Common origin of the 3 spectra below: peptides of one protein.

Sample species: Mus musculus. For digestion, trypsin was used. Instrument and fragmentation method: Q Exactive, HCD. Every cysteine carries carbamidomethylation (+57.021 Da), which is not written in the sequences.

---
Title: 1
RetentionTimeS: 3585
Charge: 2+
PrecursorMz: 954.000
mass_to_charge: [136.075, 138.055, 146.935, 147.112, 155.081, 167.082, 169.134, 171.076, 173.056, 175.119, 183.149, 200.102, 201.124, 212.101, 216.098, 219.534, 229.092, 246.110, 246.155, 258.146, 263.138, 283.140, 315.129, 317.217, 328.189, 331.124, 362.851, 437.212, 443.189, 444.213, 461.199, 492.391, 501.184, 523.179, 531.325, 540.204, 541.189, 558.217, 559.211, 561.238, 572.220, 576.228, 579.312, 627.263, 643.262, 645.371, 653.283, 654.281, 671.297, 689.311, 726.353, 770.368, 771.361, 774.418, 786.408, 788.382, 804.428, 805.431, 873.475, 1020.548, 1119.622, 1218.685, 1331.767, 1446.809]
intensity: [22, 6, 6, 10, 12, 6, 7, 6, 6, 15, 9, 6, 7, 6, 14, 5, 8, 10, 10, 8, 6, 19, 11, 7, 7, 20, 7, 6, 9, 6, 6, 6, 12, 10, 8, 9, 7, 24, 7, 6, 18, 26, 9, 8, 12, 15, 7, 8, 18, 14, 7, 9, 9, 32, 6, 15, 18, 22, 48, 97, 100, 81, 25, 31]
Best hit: SGTSQDIVVFVENSVVAR - secure, 99%
Labelled peaks: y10+ = 1119.622, y9+ = 1020.548, y11+ = 1218.685, y8+ = 873.475, y7+ = 774.418, y13+ = 1446.809, b6+ = 576.228, y12+ = 1331.767, b6-H2O+ = 558.217, internal SQD = 331.124, b7-H2O+ = 671.297, y1+ = 175.119, y6+ = 645.371, b8+ = 788.382, internal SQ = 216.098, b7+ = 689.311, b4-H2O+ = 315.129, y2+ = 246.155, b3+ = 246.110, b5-H2O+ = 443.189, b8-NH3+ = 771.361, b8-H2O+ = 770.368, y5+ = 531.325, internal DIV = 328.189, b5+ = 461.199, internal SQDI = 444.213

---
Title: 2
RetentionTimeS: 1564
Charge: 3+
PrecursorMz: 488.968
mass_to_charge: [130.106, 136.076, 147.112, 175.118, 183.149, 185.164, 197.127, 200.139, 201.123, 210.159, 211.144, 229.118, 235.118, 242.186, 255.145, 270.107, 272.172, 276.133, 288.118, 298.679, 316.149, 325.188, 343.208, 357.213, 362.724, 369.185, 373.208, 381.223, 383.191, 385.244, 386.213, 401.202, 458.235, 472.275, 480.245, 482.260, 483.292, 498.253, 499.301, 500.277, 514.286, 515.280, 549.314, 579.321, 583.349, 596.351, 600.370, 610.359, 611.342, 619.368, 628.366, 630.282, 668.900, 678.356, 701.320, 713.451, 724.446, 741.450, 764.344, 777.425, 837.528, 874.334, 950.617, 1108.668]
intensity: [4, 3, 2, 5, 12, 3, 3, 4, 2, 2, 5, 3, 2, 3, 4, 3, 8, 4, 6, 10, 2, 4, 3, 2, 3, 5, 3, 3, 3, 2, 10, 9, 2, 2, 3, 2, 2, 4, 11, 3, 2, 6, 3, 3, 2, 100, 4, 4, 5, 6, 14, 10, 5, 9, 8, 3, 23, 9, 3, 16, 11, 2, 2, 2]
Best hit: KVESALIKPINPR - secure, 99%
Labelled peaks: y5+ = 596.351, y6+ = 724.446, b6+ = 628.366, y7+ = 837.528, y4+ = 499.301, y5++ = 298.679, y3+ = 386.213, b7+ = 741.450, internal ESAL = 401.202, y2+ = 272.172, internal ESA = 288.118, b5+ = 515.280, y11++ = 619.368, b6-NH3+ = 611.342, y3-NH3+ = 369.185, y1+ = 175.118, b2-NH3+ = 211.144, y12++ = 668.900, b5-NH3+ = 498.253, y2-NH3+ = 255.145, b6-H2O+ = 610.359, a6+ = 600.370, internal PIN = 325.188, y6++ = 362.724, internal IK = 242.186, internal VE = 229.118, y5-NH3+ = 579.321, a7+ = 713.451, internal ESA-H2O = 270.107, internal SALI = 385.244, internal VE-CO = 201.123, p-NH3+++ = 483.292, y8+ = 950.617, b2-H2O+ = 210.159, internal VES = 316.149, b3+ = 357.213

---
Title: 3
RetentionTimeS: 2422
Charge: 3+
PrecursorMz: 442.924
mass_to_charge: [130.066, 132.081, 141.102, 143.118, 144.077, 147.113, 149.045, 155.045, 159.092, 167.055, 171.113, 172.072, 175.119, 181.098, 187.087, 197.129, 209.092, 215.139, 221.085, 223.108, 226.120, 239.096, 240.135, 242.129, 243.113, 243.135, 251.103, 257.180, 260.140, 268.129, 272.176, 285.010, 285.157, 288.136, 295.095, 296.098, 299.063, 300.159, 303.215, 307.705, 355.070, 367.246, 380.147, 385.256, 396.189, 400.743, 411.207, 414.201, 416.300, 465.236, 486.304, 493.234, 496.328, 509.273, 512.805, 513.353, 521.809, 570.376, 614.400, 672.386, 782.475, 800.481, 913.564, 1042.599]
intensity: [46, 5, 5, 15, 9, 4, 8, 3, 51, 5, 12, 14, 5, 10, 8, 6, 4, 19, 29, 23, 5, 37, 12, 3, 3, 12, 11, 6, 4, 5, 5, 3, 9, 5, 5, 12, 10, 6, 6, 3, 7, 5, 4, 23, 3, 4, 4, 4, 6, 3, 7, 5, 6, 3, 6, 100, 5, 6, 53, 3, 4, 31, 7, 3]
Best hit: NGLELWTPLRK - secure, 99%
Labelled peaks: y4+ = 513.353, y5+ = 614.400, immonium W = 159.092, y6+ = 800.481, internal LE-CO = 215.139, internal GL-CO = 143.118, b2+ = 172.072, internal GL = 171.113, internal LE = 243.135, a2+ = 144.077, b3+ = 285.157, y7+ = 913.564, y4++ = 257.180, y3+ = 416.300, internal GLE = 300.159, y4-NH3+ = 496.328, y8-H2O++ = 512.805, y2+ = 303.215, internal WT = 288.136, y8++ = 521.809, b3-NH3+ = 268.129, internal PLR = 367.246, b4+ = 414.201, y1+ = 147.113, y6++ = 400.743, internal WT-CO = 260.140, y6-H2O+ = 782.475, b4-H2O+ = 396.189, b5-H2O+ = 509.273, y5++ = 307.705, b2-NH3+ = 155.045

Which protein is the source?
Vitamin K-dependent protein S (Pros1, Q08761).

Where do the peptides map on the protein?
KVESALIKPINPR (433-445), SGTSQDIVVFVENSVVAR (543-560), NGLELWTPLRK (581-591).

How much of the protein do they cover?
The coverage comes to 42 of 675 residues, or 6%.